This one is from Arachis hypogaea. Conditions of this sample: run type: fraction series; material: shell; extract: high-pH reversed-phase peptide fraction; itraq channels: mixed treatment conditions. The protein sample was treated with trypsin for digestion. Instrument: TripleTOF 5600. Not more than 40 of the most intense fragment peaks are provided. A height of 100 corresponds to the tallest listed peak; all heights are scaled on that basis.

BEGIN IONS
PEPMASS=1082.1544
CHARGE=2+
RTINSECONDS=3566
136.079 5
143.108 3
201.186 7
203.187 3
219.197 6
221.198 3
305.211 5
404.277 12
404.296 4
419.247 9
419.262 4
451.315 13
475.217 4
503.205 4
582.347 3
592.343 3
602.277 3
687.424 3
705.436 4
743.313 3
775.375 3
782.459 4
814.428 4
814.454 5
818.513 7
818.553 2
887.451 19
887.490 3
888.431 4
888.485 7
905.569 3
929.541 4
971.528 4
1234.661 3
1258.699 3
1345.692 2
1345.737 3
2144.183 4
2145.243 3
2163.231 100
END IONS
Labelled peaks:
451.315	y1
582.347	y2
782.459	y4
929.541	y5
1258.699	y8
1345.737	y9
404.277	b1
705.436	b4
818.513	b5
905.569	b6
687.424	b4-H2O
2163.231	prec
305.211	tag ion
Peptide candidates:
- (itraq8)-VTSLLSSLEFSIMK(itraq8), 0.90
Modifications: an iTRAQ 8-plex tag on the N-terminus and an iTRAQ 8-plex tag on K14; Chemical formula: C84[13C]14H167N21[15N]2O28S; Intensity explained: 57%; Backbone bonds with an ion: 8 of 13; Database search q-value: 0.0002; From protein: acylaminoacyl-peptidase (Ahy_B02g060597, A0A445AJ02); Residues the ladder does not order: T2-L4, S7-E9, S11-I12